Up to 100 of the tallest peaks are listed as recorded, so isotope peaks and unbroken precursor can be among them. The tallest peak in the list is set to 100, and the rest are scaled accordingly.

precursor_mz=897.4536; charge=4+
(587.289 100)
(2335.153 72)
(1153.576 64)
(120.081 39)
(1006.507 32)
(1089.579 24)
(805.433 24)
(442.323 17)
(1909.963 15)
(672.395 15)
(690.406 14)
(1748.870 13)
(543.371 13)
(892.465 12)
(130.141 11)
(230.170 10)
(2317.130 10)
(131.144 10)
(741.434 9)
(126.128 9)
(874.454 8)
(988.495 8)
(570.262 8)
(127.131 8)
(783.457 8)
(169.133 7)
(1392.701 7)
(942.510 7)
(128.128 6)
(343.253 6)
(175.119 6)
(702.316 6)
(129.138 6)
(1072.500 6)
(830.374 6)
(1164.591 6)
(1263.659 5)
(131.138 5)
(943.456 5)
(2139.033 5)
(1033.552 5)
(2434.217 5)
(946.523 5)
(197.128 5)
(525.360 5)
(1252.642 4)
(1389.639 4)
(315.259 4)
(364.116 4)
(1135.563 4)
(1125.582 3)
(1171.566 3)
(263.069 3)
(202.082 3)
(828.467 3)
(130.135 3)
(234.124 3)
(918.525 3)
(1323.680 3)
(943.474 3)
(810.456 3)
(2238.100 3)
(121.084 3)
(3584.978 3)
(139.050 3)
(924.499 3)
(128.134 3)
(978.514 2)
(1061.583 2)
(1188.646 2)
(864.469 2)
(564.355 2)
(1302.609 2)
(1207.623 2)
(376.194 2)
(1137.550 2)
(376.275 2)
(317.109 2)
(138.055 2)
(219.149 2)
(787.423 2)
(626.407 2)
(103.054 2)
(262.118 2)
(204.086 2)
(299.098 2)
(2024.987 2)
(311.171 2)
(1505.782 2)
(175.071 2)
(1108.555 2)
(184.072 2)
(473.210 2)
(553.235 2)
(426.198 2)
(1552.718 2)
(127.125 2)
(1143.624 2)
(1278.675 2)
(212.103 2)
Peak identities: y1 175.119, y3 376.194, y5 587.289, y6 702.316, y7 830.374, y8 943.456, y9 1072.500, y10 1171.566, y11 1302.609, y12 1389.639, y13 1552.718, y14 1909.963, y15 2024.987, y16 2139.033, y17 2238.100, y18 2335.153, y19 2434.217, b1 343.253, b2 442.323, b3 543.371, b4 690.406, b5 805.433, b6 892.465, b7 1006.507, b8 1153.576, b9 1252.642, y4-NH3 473.210, y5-NH3 570.262, y18-H2O 2317.130, b3-H2O 525.360, b4-CH4SO 626.407, b4-H2O 672.395, b5-CH4SO 741.434, b5-H2O 787.423, b6-CH4SO 828.467, b6-H2O 874.454, b7-CH4SO 942.510, b7-H2O 988.495, b8-CH4SO 1089.579, b8-H2O 1135.563, b9-CH4SO 1188.646, a1 315.259, a6 864.469, a7 978.514, a8 1125.582, int(VP-CO) 169.133, int(SN-H2O) 184.072, int(VP) 197.128, int(SN) 202.082, int(PN) 212.103, int(NF-CO) 234.124, int(NF) 262.118, int(M[Oxidation]D) 263.069, int(DSN-H2O) 299.098, int(PVN) 311.171, int(DSN) 317.109, int(TM[Oxidation]D) 364.116, int(PVND) 426.198, int(PVNDK[TMT6plex]) 783.457, int(PVNDK[TMT6plex]Y) 946.523, immonium F 120.081, tag ion 230.170, reporter 126.128, reporter 127.125, reporter 127.131, reporter 128.128, reporter 128.134, reporter 129.138, reporter 130.135, reporter 130.141, reporter 131.138, reporter 131.144, immonium F 13C 121.084
Call: [TMT6plex]-IVTM[Oxidation]DSNFVPVNDK[TMT6plex]YSMVELQDPNSNR, probability 0.99
Monoisotopic mass: 3585.7849 Da | Mass error: +0.1 ppm | Explained intensity: 89% | Measured neutral mass: 3585.785 Da | Stretches of unproven order: P23-N24, S25-N26

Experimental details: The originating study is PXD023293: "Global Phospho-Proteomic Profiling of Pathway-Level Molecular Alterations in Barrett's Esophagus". The biological source of the sample is Homo sapiens. Digestion was done with trypsin. The instrument in this experiment was Q Exactive HF-X. Multiply charged fragments may be listed at their singly charged m/z, since the data were charge-deconvoluted.